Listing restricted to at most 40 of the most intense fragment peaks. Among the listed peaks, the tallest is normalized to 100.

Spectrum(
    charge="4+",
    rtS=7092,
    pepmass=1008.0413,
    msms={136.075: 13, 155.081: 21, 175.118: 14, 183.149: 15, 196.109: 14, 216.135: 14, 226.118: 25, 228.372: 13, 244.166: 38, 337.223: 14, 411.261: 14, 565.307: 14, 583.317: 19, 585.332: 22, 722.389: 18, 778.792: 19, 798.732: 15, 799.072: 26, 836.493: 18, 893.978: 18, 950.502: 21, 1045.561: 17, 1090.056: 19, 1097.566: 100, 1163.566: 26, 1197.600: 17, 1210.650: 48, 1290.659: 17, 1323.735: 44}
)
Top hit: NSKPGVPLISPPPHHDIYSIEDLAQLIFDLHQVNPK
Probability: 0.90
Other possibilities: none
Error: +5.0 ppm
Matched intensity: 69%
Bond coverage: 10 of 35
Protein match: glutamate synthase (ferredoxin) (KK1_032080, A0A151RUY7)
Location: 1088-1123
What each peak is:
mz,ion
136.075,immonium Y
155.081,int. PG
216.135,int. SK
244.166,y2
411.261,int. PLIS
565.307,b6-H2O
583.317,b6
585.332,y5
722.389,y6
798.732,b22(3+)
799.072,b22(3+) iso1
893.978,b17(2+)
950.502,y8
1097.566,y9
1197.600,b22(2+)
1210.650,y10
1323.735,y11

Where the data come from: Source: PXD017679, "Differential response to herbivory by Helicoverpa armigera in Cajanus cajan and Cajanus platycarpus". The sample was sourced from Cajanus cajan. Conditions of this sample: material: leaf. Digestion enzyme: trypsin. Instrument = Q Exactive HF.